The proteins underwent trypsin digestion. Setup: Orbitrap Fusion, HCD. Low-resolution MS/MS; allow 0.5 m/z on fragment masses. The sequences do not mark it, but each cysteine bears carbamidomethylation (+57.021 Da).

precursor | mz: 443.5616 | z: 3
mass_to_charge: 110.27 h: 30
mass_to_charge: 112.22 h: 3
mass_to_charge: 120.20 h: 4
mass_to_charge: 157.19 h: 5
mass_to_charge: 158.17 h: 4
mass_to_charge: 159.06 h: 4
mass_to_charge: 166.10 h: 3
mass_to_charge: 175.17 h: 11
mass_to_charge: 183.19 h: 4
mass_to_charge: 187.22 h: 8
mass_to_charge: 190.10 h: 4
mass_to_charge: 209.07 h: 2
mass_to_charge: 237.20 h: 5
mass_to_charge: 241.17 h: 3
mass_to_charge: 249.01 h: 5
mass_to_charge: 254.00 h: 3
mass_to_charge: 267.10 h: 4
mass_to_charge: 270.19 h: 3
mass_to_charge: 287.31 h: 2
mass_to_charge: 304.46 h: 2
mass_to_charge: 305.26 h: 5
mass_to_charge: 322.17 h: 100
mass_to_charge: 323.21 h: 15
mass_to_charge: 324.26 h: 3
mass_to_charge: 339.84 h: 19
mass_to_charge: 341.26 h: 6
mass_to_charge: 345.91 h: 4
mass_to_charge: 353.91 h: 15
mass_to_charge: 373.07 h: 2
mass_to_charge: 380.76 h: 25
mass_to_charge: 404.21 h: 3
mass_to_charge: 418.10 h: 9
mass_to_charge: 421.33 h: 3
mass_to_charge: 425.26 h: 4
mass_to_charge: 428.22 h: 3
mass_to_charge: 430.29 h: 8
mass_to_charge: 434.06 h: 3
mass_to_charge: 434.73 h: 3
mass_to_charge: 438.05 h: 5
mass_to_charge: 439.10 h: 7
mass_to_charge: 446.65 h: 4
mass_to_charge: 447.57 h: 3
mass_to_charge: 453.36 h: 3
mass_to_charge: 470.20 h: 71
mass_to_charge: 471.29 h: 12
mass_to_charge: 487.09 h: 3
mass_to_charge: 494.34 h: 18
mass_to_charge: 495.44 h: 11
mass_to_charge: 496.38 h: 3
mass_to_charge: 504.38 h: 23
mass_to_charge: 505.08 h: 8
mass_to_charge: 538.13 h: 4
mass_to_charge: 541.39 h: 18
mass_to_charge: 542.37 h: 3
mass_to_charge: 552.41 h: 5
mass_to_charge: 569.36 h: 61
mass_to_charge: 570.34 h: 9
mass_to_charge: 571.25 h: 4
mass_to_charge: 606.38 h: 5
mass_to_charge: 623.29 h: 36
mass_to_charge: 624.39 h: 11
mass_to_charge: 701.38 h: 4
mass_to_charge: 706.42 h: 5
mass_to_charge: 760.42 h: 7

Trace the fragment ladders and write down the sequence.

Precursor m/z = 443.5616, charge = 3+, neutral mass = 1327.663 Da.

Take water plus a proton (19.018) as the start and read the y series from the C-terminus:
y1 175.17: +156.15 = R
y2 322.17: +147.00 = F
y4 494.34: +172.17 = possibly A + T, or D + G (order not shown)
y5 623.29: +128.95 = E
y6 760.42: +137.13 = H
From the last y ion up to MH+: 568.25 = a stretch that the mass alone does not identify

b series read N-terminus first; origin at a proton (1.007):
b2 270.19: +269.18 = possibly L/I + R (order not shown)
b3 341.26: +71.07 = A
b4 470.20: +128.94 = E
b5 569.36: +99.16 = V
b6 706.42: +137.06 = H

That gives [269.18]AEVHE[172.17]FR; these steps do not settle the rest.

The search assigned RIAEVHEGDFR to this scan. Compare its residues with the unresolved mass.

Gap 269.18 -> RI (269.185)
Gap 172.17 -> GD (172.048)
The whole peptide comes to 1327.663 Da, against 1327.663 measured.

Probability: 99%
Ion assignments: y2 = 322.17, b4 = 470.20, b5 = 569.36, y5 = 623.29, imm(H) = 110.27, y6^2+ = 380.76, b9^2+ = 504.38, y4 = 494.34, a5 = 541.39, b6^2+ = 353.91, b4 M+1 = 471.29, y5 M+1 = 624.39, y1 = 175.17, b5 M+1 = 570.34, b7^2+ = 418.10, y7^2+ = 430.29, y6 = 760.42, b3 = 341.26, b6 = 706.42, b2 = 270.19